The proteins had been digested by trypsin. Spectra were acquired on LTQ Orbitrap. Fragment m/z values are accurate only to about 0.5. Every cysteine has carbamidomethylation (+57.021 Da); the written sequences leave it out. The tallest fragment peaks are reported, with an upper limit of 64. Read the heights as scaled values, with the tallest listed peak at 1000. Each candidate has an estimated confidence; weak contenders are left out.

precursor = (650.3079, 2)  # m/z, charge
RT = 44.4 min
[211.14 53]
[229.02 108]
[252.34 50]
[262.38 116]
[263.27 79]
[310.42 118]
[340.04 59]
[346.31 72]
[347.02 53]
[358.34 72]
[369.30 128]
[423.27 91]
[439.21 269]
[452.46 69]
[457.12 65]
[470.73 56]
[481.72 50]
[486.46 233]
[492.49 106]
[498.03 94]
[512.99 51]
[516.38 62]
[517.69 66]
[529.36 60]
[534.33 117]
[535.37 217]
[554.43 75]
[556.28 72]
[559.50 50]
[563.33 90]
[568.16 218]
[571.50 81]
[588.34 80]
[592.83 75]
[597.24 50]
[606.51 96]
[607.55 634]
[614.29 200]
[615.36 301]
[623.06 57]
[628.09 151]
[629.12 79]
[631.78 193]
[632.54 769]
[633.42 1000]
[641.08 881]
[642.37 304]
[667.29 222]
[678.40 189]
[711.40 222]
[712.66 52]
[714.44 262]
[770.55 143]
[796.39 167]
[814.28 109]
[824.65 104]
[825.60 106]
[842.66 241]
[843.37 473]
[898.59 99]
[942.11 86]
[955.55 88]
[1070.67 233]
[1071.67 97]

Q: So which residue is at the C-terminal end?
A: Lysine (K)

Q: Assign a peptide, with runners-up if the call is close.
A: EVEVEVESMDK[Label:13C(6)] - 0.99

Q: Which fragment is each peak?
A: b2-H2O+ (211.14), b2+ (229.02), b3-H2O+ (340.04), b3+ (358.34), b4-H2O+ (439.21), b4+ (457.12), y4+ (486.46), y5-H2O+ (597.24), y5+ (615.36), p-H2O++ (641.08), b6-H2O+ (667.29), y6+ (714.44), b7-H2O+ (796.39), b7+ (814.28), y7+ (843.37)

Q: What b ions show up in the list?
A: b2, b3, b4 and b7.

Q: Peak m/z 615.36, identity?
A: The ion y5+ gives the peak at m/z 615.36; it corresponds to the last 5 residues (ESMDK), charge 1+.

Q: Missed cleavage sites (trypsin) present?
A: None were missed.